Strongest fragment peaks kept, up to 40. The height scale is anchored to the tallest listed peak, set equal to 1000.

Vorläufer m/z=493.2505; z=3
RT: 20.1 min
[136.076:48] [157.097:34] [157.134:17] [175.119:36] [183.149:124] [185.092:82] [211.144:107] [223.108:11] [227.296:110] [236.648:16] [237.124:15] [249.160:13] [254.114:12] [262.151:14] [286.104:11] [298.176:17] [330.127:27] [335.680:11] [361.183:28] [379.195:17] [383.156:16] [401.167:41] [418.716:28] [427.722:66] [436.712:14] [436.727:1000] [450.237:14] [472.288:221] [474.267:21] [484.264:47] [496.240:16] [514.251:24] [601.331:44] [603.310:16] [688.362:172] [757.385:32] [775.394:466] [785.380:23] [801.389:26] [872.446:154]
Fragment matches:
175.119 → y1
361.183 → y3
474.267 → y4
603.310 → y5
801.389 → y7-H2O
Putative IDs:
* LLRM[+15.9949]ESEELADR: 90%
Modifications: oxidation on M4
Molecular formula: C60H104N18O23S
Calculated monoisotopic mass: 1476.7242 Da
Organism: Homo sapiens
Order not fixed by the main ion series: L1-E7, A10-D11
Further peaks fit a co-eluting peptide: LPSSEPLSR [z=2] - b2 211.144, y2 262.151, b3 298.176, y4 472.288, b5 514.251, y5 601.331, y6 688.362, y7 775.394, y8 872.446

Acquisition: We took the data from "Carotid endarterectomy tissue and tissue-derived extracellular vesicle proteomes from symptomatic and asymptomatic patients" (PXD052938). Taxonomy: Homo sapiens. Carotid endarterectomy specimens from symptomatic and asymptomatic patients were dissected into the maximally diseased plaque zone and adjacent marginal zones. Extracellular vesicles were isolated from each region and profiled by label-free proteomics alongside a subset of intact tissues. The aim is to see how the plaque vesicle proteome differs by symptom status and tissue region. Proteins were proteolysed with trypsin. Acquisition: HCD on Orbitrap Exploris 480.